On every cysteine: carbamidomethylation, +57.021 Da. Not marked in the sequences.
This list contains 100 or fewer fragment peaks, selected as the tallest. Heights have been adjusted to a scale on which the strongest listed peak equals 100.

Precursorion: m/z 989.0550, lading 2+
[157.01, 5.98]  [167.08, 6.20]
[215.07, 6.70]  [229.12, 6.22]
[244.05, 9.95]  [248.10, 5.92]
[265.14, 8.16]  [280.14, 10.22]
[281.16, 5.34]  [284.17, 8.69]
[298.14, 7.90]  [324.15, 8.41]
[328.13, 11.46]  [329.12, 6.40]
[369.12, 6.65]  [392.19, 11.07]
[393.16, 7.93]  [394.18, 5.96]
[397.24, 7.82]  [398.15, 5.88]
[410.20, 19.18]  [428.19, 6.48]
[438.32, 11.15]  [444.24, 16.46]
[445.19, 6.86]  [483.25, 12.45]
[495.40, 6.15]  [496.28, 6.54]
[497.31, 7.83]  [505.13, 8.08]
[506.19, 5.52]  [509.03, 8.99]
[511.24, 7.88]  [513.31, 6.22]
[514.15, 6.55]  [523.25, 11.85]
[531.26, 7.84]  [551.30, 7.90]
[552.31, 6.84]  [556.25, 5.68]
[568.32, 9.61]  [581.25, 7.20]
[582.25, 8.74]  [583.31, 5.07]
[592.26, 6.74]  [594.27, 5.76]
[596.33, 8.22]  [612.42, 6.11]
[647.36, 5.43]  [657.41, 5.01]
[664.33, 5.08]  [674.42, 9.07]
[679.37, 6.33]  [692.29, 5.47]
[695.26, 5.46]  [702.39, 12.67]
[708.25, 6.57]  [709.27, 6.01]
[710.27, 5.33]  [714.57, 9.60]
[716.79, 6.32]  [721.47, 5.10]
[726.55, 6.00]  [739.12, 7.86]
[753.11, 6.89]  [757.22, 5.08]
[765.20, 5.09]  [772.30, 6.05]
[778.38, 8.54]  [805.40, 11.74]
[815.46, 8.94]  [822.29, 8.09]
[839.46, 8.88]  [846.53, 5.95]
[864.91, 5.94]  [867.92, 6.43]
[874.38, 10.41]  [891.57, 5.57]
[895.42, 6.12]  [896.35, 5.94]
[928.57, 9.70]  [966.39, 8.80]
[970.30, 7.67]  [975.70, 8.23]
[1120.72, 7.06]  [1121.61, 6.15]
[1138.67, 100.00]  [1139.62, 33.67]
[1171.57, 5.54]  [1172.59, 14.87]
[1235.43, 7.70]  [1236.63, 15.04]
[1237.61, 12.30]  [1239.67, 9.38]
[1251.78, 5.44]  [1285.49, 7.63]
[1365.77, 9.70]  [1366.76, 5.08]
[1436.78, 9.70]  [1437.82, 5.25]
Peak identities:
248.10 y2
444.24 y4
531.26 y5
702.39 y7
815.46 y8
928.57 y9
1138.67 y11
1251.78 y12
1365.77 y13
1436.78 y14
244.05 b2
428.19 b4
839.46 b8
1120.72 y11-H2O
674.42 y13-H2O++
324.15 b3-NH3
410.20 b4-H2O
523.25 b5-H2O
594.27 b6-H2O
708.25 b7-H2O
822.29 b8-NH3
445.19 y4 iso1
1139.62 y11 iso1
1366.76 y13 iso1
1437.82 y14 iso1
Suggested sequence: ENPSIANIPILLNGSPVTK - confident
Chemical formula: C88H149N23O28 | Theoretical neutral mass: 1976.0942 Da | Mass error: +0.6 ppm | Backbone bonds with an ion: 12 of 18 | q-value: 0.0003 | Protein match: Wound-induced proteinase inhibitor 1 (LOC101247557, A0A3Q7I868) | Residues: 69-87 | Taxon: Solanum lycopersicum | Order not shown by the fragments: E1-N2, P3-S4, P9-I10, N13-G14, P16-V17, T18-K19

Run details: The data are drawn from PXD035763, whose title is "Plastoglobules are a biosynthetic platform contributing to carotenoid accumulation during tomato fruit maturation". Organism of origin: Solanum lycopersicum. Sample conditions: strain: Micro-Tom; material: fruit plastoglobules. The peptides come from proteins digested with trypsin. Data acquired on Orbitrap Exploris 480. MS2 resolution: low (0.5 m/z tolerance).